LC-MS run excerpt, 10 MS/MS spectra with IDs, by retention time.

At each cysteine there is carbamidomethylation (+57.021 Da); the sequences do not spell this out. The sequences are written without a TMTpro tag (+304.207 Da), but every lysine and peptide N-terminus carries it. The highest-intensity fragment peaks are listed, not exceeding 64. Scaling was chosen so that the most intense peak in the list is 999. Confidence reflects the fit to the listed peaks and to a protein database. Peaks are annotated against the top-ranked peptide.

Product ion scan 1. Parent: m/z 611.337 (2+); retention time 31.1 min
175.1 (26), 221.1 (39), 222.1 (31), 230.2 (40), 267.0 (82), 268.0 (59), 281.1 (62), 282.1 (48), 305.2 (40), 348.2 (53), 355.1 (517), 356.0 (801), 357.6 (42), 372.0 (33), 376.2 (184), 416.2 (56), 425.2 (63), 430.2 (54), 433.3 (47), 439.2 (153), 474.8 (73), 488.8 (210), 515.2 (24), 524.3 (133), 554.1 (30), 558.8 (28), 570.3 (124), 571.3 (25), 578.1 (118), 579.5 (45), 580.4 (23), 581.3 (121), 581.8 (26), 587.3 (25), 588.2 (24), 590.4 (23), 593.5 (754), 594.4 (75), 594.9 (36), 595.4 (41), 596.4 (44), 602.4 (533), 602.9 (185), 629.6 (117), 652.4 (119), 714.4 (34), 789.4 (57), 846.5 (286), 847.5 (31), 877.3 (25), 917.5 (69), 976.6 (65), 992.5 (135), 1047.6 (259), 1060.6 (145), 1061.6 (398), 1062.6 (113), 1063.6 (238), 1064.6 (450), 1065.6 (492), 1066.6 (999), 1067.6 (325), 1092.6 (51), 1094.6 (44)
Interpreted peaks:
precursor-H2O++: 602.4
y8: 846.5
b8: 1047.6
b7++: 488.8
b1: 376.2
b6++: 439.2
b8++: 524.3
b3: 570.3
y6: 652.4
b7: 976.6
y7: 789.4
a1: 348.2
b2: 433.3
b5: 714.4
y8 iso1: 847.5
y1: 175.1
b6: 877.3
b3 iso1: 571.3
Candidates:
#1 AGHGSYVAR 99%

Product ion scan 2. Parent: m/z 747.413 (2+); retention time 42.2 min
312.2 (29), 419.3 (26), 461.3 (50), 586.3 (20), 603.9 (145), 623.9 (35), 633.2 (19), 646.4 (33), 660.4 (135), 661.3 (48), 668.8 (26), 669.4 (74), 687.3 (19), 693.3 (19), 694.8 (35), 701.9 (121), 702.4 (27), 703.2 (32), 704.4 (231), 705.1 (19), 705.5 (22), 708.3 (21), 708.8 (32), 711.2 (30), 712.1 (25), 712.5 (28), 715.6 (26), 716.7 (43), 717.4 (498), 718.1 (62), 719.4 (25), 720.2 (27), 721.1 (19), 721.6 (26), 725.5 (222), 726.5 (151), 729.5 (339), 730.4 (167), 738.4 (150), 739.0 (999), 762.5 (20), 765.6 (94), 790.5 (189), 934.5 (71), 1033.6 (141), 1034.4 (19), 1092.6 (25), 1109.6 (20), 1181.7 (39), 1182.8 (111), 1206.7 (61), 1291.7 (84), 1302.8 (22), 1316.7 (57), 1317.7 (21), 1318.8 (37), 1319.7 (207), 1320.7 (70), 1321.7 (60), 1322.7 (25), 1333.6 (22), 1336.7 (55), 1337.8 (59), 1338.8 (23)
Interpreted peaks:
y6: 704.4
b9: 1319.7
b4: 790.5
precursor-H2O++: 738.4
b8++: 603.9
y9: 1033.6
b9++: 660.4
a9: 1291.7
y8: 934.5
b9 iso1: 1320.7
b8: 1206.7
b1: 461.3
b7: 1092.6
b9-NH3: 1302.8
a4: 762.5
y9 iso1: 1034.4
Candidates:
#1 RVTEACANLR 99%

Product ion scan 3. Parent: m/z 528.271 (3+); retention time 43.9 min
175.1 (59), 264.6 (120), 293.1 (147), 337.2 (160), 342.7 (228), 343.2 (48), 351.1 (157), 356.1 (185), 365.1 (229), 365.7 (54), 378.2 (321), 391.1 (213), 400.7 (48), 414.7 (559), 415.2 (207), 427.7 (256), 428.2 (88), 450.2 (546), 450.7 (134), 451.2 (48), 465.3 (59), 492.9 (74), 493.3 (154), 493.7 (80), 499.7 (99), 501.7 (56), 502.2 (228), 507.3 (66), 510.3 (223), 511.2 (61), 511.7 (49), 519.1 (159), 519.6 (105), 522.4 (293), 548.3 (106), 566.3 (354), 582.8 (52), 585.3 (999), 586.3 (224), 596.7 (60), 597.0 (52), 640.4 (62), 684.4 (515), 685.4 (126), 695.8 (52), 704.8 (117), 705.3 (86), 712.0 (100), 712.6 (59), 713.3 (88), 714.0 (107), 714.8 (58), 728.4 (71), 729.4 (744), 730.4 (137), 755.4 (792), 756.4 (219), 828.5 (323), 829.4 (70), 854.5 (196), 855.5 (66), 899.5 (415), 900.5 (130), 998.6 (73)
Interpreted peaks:
y5: 585.3
y7: 755.4
b3: 729.4
b4++: 414.7
b5++: 450.2
y6: 684.4
b5: 899.5
b2: 566.3
b4: 828.5
y7++: 378.2
precursor-H2O+++: 522.4
y8++: 427.7
y6++: 342.7
y5 iso1: 586.3
y4-H2O: 510.3
y7 iso1: 756.4
y3: 391.1
y8: 854.5
y5++: 293.1
b3 iso1: 730.4
b5 iso1: 900.5
y6 iso1: 685.4
b10++: 704.8
b2-H2O: 548.3
b6++: 499.7
b6: 998.6
b4 iso1: 829.4
y8 iso1: 855.5
b9++: 640.4
b8++: 596.7
b1: 465.3
y1: 175.1
b10-H2O++: 695.8
Candidates:
#1 CTYVAVGHSER 99%

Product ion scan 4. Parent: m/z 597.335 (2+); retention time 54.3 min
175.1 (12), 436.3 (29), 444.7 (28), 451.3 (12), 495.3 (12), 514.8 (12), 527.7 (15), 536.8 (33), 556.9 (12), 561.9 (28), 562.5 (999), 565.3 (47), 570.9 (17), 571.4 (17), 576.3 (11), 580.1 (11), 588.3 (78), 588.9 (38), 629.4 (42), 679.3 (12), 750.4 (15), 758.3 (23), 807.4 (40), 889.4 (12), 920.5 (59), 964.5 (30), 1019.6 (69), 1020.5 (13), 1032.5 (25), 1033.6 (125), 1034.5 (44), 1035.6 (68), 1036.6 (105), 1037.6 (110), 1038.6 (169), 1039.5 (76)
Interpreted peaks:
precursor-H2O++: 588.3
b7: 1019.6
b6: 920.5
b2: 565.3
y6: 629.4
b5: 807.4
b1: 436.3
y7: 758.3
b4: 750.4
b7 iso1: 1020.5
y1: 175.1
b3: 679.3
Candidates:
#1 MENAGLVR 99%

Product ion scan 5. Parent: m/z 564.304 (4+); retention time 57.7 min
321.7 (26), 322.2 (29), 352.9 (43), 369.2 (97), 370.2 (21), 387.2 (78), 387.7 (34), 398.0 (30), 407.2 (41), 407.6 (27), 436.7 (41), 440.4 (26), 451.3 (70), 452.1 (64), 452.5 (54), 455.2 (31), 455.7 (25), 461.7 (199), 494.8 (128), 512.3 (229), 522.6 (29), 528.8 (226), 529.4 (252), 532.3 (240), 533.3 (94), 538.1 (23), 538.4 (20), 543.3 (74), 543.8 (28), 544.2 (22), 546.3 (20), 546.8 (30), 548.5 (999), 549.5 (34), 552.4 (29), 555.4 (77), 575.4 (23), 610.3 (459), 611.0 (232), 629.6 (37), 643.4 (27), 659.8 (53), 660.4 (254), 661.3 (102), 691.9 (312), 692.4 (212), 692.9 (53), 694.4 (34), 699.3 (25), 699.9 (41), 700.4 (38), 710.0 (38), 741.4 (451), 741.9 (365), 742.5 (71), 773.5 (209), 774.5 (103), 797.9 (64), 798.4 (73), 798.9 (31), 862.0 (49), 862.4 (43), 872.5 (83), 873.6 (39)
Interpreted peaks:
b5++: 610.3
b7++: 741.4
b6++: 691.9
y5: 660.4
y4: 532.3
b4++: 528.8
y6: 773.5
y6 iso1: 774.5
y5 iso1: 661.3
y3: 369.2
y4 iso1: 533.3
y7: 872.5
b9++: 862.0
y7 iso1: 873.6
y5-NH3: 643.4
y3 iso1: 370.2
Candidates:
#1 GKDM[Oxidation]YYVIQYGHR 99%

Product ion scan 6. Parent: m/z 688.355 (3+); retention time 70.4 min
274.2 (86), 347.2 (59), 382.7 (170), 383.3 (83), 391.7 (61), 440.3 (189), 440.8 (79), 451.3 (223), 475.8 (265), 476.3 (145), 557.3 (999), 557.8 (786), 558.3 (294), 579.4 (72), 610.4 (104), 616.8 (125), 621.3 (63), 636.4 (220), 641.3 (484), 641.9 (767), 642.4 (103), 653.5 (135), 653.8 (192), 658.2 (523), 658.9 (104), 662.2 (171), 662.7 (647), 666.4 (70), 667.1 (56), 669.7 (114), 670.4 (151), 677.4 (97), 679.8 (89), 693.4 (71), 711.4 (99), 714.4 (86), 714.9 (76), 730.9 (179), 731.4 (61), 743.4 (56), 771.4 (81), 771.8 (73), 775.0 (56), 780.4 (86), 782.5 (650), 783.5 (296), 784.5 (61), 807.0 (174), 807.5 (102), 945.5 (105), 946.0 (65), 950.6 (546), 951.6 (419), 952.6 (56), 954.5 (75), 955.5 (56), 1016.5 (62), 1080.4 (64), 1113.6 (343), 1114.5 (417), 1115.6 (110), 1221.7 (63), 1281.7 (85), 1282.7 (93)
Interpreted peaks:
y10++: 557.3
b5: 782.5
b7: 950.6
y12++: 641.3
b7 iso1: 951.6
y10: 1113.6
b5 iso1: 783.5
y8-H2O++: 451.3
a1 or b6++: 440.3
b16++: 945.5
b3: 610.4
b4: 711.4
y2: 274.2
y12: 1281.7
b4-H2O: 693.4
y9: 1016.5
y6-H2O: 743.4
Candidates:
#1 YAATAPAPPSADWADVR 90%

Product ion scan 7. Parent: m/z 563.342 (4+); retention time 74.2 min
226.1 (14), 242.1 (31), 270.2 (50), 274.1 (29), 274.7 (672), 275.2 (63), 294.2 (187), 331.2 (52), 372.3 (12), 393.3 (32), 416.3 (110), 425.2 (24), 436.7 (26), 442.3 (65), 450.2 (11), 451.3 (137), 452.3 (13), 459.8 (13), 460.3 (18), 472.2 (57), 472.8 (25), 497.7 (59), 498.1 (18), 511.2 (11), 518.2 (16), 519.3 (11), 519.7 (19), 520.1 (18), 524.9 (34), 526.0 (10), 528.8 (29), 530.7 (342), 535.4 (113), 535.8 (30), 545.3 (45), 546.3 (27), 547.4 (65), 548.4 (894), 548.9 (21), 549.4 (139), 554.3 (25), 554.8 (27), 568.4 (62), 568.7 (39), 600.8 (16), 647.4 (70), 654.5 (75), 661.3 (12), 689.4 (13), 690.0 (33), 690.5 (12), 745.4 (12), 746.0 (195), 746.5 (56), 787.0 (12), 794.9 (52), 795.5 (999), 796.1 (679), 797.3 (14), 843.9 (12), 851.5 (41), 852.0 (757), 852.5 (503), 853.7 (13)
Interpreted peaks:
b12++: 795.5
y2: 548.4
b13++: 852.0
y2++: 274.7
b11++: 746.0
y1: 451.3
y12+++: 535.4
y9++: 654.5
b3: 647.4
y1 iso1: 452.3
Candidates:
#1 DINPQAPTHVLVIPK 99%

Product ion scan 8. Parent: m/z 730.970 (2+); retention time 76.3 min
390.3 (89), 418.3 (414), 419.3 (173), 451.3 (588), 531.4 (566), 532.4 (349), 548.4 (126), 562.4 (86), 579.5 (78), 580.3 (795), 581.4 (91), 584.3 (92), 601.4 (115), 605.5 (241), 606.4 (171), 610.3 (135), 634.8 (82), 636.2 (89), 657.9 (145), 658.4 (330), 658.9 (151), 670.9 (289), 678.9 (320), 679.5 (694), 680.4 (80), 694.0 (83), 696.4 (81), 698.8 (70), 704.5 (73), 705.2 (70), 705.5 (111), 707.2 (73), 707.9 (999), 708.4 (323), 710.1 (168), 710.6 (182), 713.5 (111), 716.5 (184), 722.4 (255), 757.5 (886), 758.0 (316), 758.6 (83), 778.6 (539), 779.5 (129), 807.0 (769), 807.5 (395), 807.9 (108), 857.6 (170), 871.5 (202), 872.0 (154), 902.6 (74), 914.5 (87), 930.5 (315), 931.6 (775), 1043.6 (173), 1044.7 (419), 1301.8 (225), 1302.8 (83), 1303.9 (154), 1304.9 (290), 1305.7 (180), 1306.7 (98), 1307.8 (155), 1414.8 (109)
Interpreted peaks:
b4: 757.5
y1: 451.3
b2: 531.4
b1: 418.3
y6: 930.5
y3: 605.5
y7: 1043.6
y2: 548.4
a1: 390.3
y4: 704.5
Candidates:
#1 ILPEVGPK 99%

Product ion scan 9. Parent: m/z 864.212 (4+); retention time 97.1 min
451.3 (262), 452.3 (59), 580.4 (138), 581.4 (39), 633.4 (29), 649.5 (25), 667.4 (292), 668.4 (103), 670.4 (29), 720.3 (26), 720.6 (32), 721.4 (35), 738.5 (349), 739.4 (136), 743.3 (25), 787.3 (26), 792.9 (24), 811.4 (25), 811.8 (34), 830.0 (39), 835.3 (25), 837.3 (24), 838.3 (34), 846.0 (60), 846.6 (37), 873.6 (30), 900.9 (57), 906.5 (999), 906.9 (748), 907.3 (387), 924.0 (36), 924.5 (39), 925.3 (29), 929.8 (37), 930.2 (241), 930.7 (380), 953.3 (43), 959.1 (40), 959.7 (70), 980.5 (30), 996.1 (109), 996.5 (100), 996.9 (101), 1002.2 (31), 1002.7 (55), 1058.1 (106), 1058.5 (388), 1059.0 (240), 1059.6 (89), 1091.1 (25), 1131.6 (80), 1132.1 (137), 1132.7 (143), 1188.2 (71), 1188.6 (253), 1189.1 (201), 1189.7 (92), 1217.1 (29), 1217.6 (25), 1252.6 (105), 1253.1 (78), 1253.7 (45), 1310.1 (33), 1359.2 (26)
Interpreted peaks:
b17++: 1058.5
y4: 738.5
y3: 667.4
y1: 451.3
y18-H2O++: 1132.7
y2: 580.4
b18++: 1132.1
y4 iso1: 739.4
b21++: 1252.6
y3 iso1: 668.4
b19++: 1188.2
y1 iso1: 452.3
y2 iso1: 581.4
y4-NH3: 721.4
b4: 633.4
Candidates:
#1 ASAVPLVTESFDWNHGVFLGANVASEK 99%

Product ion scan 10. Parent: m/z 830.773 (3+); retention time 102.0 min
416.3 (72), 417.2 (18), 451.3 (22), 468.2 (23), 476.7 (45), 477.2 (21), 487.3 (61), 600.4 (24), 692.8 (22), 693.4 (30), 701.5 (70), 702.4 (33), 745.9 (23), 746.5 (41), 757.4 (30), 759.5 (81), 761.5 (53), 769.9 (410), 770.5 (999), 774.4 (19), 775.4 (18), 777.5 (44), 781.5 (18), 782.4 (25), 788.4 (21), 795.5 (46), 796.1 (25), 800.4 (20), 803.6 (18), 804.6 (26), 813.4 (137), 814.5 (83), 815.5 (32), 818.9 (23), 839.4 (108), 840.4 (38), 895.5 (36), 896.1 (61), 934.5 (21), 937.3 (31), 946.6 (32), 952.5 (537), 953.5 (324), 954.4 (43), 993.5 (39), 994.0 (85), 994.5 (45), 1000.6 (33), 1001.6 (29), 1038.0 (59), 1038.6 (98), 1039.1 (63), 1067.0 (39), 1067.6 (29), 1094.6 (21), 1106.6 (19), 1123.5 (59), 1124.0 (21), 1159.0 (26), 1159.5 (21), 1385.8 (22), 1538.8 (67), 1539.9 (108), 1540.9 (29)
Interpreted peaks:
b7: 952.5
y15++: 769.9
b7 iso1: 953.5
b6: 839.4
y4: 416.3
y7: 701.5
y15: 1538.8
y5: 487.3
b18++: 1038.0
b17-H2O++: 993.5
b6 iso1: 840.4
b15++: 895.5
y9: 1000.6
y7 iso1: 702.4
b5: 782.4
y6: 600.4
b13++: 745.9
y13++: 692.8
b7-H2O: 934.5
b9: 1106.6
y4 iso1: 417.2
Candidates:
#1 M[Oxidation]GSADGLPGPTDAWITLAGLAR 90%

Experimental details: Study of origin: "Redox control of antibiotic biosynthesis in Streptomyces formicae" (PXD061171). The specimen is from Streptomyces formicae. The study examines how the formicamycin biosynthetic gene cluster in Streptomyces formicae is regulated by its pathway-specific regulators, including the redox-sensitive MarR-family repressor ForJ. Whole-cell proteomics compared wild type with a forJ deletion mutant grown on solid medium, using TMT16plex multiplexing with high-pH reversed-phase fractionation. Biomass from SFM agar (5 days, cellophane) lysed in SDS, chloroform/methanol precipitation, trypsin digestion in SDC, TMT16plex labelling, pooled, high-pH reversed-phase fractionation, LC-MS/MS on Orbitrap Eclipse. The peptides result from digestion with trypsin. Mass spectrometer Orbitrap Eclipse, fragmentation CID. Fragments were measured at unit resolution, so match them within 0.5 m/z.